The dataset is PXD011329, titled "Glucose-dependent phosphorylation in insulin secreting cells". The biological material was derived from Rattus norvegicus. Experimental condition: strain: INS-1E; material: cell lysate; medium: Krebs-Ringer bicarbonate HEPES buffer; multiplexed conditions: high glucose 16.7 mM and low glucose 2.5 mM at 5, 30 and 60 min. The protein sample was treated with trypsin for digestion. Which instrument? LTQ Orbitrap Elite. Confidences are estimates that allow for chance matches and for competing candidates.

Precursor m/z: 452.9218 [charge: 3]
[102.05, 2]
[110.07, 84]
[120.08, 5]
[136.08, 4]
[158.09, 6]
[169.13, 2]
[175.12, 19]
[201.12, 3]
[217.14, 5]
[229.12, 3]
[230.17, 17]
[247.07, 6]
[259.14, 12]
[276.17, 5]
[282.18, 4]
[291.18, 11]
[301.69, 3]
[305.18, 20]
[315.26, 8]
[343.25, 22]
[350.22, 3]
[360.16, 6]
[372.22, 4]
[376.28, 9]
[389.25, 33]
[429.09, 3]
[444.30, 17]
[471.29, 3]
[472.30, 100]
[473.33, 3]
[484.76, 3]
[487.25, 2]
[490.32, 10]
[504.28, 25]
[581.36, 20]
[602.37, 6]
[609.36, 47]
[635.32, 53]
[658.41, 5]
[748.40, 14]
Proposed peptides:
1) [TMT6plex]-LEHIMDLTR (99%)
Modifications: a TMT 6/10/11-plex tag on the N-terminus
Chemical formula: C56[13C]4H102N15[15N]O17S
Precursor mass error: +0.1 ppm
Matched intensity: 88%
Bond coverage: 8 of 8
Assigned peaks: [(472.30, "b2"), (110.07, "H immonium"), (635.32, "y5"), (609.36, "b3"), (389.25, "y3"), (504.28, "y4"), (343.25, "b1"), (305.18, "b3++"), (581.36, "a3"), (175.12, "y1"), (230.17, "whole tag"), (444.30, "a2"), (748.40, "y6"), (259.14, "y2-NH3"), (315.26, "a1"), (158.09, "y1-NH3"), (360.16, "internal IMD"), (247.07, "internal MD"), (276.17, "y2"), (372.22, "y3-NH3"), (484.76, "b6++"), (201.12, "internal DL-CO"), (229.12, "internal DL"), (487.25, "y4-NH3"), (102.05, "E immonium")]